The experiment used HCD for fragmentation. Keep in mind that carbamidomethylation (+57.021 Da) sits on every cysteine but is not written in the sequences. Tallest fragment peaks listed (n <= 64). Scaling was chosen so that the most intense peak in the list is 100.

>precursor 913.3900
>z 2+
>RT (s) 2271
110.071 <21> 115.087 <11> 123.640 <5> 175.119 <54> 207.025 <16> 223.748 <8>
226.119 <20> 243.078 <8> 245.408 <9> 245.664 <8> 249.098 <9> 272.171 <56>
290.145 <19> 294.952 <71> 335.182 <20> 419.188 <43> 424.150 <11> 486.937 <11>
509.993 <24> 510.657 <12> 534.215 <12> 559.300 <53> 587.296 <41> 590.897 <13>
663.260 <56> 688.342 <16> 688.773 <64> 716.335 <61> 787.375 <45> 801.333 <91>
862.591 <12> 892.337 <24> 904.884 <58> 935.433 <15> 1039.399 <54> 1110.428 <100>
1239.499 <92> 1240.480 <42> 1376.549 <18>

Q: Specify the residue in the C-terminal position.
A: That is arginine (R).

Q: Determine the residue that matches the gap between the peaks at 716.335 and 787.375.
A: Subtraction gives 71.040, which matches the residue mass of alanine (A) (71.037).

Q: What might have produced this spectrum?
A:
#1 [Gln->pyro-Glu]-QLPQHEAFNDEDEDR, 99%

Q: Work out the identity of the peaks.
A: 110.071 [imm(H)], 175.119 [y1], 226.119 [int(PQ)], 290.145 [y2], 419.188 [y3], 534.215 [y4], 559.300 [a5], 587.296 [b5], 663.260 [y5], 688.342 [a6], 688.773 [y11++], 716.335 [b6], 787.375 [b7], 801.333 [y13++], 892.337 [y7], 904.884 [precursor-NH3++], 1039.399 [y8], 1110.428 [y9], 1239.499 [y10], 1376.549 [y11]

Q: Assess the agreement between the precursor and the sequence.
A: The computed m/z is 913.3848; the error is therefore +5.7 ppm.

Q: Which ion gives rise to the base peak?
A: m/z 1110.428, ion y9, the last 9 residues (AFNDEDEDR), charge 1+.

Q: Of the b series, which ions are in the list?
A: b5, b6 and b7.

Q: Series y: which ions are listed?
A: y1, y2, y3, y4, y5, y7, y8, y9, y10, y11 and y13.